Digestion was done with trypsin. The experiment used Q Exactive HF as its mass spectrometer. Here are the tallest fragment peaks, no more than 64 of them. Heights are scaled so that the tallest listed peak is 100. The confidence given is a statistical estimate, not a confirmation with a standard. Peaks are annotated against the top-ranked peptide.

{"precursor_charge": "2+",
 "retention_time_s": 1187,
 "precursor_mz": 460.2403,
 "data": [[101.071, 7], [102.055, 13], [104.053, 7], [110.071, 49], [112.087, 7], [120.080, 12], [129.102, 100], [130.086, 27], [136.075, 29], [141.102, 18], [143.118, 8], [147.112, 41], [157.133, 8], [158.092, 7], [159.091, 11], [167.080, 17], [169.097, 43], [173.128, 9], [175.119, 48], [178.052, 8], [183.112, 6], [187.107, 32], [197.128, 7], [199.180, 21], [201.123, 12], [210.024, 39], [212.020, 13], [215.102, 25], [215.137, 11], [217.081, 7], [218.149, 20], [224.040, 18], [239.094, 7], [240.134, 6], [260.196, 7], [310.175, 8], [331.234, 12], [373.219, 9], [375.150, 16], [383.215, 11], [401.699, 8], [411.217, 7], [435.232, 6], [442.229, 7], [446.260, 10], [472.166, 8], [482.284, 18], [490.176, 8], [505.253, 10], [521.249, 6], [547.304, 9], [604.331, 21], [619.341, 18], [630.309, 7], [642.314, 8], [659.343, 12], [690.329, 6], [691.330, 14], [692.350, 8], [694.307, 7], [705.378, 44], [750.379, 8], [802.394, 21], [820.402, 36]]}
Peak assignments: 147.112 y1, 218.149 y2, 331.234 y3, 446.260 y4, 547.304 y5, 604.331 y6, 705.378 y7, 820.402 y8, 215.102 b2, 129.102 y1-18, 130.086 y1-17, 201.123 y2-17, 802.394 y8-18, 401.699 y8-18(2+), 187.107 a2, 375.150 int DTGT
ID: VDTGTDIAK
Confidence: 99%
Molecular formula: C38H66N10O16 | Calculated monoisotopic mass: 918.4658 Da | Mass error: +0.2 ppm | Precursor neutral mass: 918.466 Da | Specificity: one end was not made by the enzyme | Order not shown by the fragments: none